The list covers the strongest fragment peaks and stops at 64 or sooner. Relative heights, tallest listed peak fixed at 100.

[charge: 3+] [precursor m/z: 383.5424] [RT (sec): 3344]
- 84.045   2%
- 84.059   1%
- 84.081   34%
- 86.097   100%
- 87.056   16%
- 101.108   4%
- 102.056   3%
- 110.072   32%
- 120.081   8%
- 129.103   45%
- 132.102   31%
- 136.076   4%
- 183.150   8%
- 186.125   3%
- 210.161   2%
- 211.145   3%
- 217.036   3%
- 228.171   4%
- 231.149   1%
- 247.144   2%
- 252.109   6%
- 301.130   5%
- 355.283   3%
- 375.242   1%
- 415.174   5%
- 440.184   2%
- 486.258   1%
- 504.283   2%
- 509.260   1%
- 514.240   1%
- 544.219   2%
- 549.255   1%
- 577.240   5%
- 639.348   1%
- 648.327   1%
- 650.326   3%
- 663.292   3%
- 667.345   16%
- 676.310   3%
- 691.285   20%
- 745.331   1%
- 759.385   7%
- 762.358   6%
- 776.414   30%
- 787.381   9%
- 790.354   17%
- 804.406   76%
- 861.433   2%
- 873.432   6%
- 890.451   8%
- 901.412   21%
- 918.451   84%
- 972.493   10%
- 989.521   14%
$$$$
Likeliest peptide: KVFEYHNVL, 99%
Chemical formula: C55H81N13O14
Monoisotopic mass: 1147.6026 Da
Precursor mass error: +2.4 ppm
Intensity explained: 77%
Bond coverage: 7 of 8
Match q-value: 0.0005
Protein: Amyloid protein-binding protein 2 (APPBP2, Q92624)
Position in protein: 532-540
Neutral mass: 1147.605 Da
Matched peaks: E-H2O immonium = 84.045; K-NH3 immonium = 84.081; L/I immonium = 86.097; N immonium = 87.056; a(1) = 101.108; E immonium = 102.056; H immonium = 110.072; F immonium = 120.081; y(1) = 132.102; Y immonium = 136.076; b(2)-H2O = 210.161; b(2)-NH3 = 211.145; b(2) = 228.171; int. VF = 247.144; int. HN = 252.109; int. YH = 301.130; b(3) = 375.242; int. YHN = 415.174; int. FEY = 440.184; b(4) = 504.283; b(8)^2 = 509.260; int. YHNV = 514.240; int. EYHN = 544.219; int. FEYH = 577.240; a(5) = 639.348; b(5)-NH3 = 650.326; b(5) = 667.345; a(6) = 776.414; b(6)-NH3 = 787.381; b(6) = 804.406; a(7) = 890.451; b(7)-NH3 = 901.412; b(7) = 918.451

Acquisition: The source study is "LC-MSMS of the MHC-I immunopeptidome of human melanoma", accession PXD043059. The biological material was derived from Homo sapiens. Protease: none. Spectrometer: orbitrap.